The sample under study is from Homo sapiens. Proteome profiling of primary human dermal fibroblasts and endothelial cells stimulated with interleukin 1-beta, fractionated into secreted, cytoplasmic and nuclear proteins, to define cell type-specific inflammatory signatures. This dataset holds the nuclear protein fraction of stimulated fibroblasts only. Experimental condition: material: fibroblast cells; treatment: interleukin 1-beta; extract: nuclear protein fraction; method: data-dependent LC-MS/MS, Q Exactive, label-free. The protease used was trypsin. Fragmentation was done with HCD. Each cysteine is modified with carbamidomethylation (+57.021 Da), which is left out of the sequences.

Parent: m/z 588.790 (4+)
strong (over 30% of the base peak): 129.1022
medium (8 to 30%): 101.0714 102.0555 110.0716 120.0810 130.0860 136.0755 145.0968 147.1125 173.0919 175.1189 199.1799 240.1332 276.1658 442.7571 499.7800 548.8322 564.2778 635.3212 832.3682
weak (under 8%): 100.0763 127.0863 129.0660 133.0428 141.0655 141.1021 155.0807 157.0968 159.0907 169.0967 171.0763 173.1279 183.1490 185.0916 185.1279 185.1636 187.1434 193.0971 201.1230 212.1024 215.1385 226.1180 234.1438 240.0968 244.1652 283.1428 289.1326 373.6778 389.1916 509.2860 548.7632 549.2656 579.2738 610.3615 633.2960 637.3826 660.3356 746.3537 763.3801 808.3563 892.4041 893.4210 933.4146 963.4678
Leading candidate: EKNWKAM(+15.99)EALATAEQACKEK
Estimated probability: 90%
PTMs: oxidation on M7; Calculated monoisotopic mass: 2351.1250 Da; Intensity explained: 37%; Measured neutral mass: 2351.131 Da; Order not fixed by the main ion series: E1-E8, A9-T12, C17-E19
Fragment annotation:
- y1+, 147.11
- y4+, 564.28
- y5+, 635.32
- y6+, 763.38
- y7+, 892.40
- y8+, 963.47
- y12++, 660.34
- y1-H2O+, 129.10
- y1-NH3+, 130.09
- y6-NH3+, 746.35
- y6-NH3++, 373.68
- b2-H2O+, 240.13
- a1+, 102.06
- immonium Q, 101.07
- immonium C(cam), 133.04
- immonium W, 159.09